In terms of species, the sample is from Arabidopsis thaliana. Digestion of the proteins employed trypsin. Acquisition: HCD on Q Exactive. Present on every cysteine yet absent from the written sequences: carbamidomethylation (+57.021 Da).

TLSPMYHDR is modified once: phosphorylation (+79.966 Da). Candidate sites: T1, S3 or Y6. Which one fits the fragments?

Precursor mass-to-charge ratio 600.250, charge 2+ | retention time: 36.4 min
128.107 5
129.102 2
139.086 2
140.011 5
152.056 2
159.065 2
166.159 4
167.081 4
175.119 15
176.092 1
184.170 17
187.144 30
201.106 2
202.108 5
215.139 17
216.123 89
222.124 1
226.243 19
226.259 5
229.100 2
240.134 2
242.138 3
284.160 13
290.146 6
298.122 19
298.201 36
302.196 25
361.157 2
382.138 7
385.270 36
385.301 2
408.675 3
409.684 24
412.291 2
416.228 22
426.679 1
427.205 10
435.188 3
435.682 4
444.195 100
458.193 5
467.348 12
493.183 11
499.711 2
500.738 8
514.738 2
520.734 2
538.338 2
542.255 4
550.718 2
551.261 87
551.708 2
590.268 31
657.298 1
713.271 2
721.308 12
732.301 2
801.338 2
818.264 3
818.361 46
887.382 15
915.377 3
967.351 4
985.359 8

The site is S3: TLS(ph)PMYHDR. ion(s): b2 at 215.139, y7 2+ at 493.183 and y7 at 985.359 | fits: S3 | does not fit: T1. Compatible with y6 2+ at 409.684, y4 at 590.268 and y6 at 818.361: S3. Not compatible: Y6.

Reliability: 0.99
Fragment matches:
y1 +R: 175.119
y2 +D: 290.146
y3 +H: 427.205
y4 +Y: 590.268
y5 +M: 721.308
y5 2+: 361.157
y6 +P: 818.361
y6 2+: 409.684
y7 +S(ph): 985.359
y7 2+: 493.183
b2 +TL: 215.139
b3 +S(ph): 382.138
y6-NH3: 801.338
y7-H3PO4: 887.382
y7-H2O: 967.351
y7-H3PO4 2+: 444.195
y8-H3PO4 2+: 500.738
b3-H3PO4: 284.160
a2: 187.144
precursor-H3PO4 2+: 551.261
internal PM-CO: 201.106
internal PM: 229.100